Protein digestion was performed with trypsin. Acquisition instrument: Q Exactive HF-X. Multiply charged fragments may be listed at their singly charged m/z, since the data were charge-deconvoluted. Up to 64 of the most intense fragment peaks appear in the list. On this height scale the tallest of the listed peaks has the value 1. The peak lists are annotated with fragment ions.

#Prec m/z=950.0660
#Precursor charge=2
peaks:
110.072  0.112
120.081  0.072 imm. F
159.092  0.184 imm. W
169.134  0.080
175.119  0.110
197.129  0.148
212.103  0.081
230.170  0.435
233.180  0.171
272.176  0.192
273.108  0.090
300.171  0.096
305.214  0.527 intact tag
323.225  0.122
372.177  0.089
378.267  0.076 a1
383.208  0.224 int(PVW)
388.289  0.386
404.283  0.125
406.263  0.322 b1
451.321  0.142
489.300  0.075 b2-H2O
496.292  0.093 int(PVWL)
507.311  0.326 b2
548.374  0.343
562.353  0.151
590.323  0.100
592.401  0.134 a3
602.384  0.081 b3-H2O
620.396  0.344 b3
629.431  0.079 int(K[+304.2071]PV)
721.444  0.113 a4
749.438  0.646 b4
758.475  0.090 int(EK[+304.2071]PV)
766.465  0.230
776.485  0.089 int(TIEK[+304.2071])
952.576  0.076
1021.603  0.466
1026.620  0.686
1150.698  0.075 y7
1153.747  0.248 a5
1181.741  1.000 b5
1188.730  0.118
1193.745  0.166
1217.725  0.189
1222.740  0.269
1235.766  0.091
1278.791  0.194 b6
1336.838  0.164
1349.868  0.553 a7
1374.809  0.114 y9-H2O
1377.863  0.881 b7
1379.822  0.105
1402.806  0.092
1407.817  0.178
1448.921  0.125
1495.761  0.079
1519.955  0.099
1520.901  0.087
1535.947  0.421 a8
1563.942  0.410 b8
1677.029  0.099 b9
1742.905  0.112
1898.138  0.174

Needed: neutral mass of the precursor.
With 1.00728 as the proton mass, (m/z − 1.00728) × 2 = 1898.117 Da.

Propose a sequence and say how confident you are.
[+304.2071]-TTIEK[+304.2071]PVWLGF (prob. 0.99)

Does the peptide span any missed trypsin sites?
No missed sites.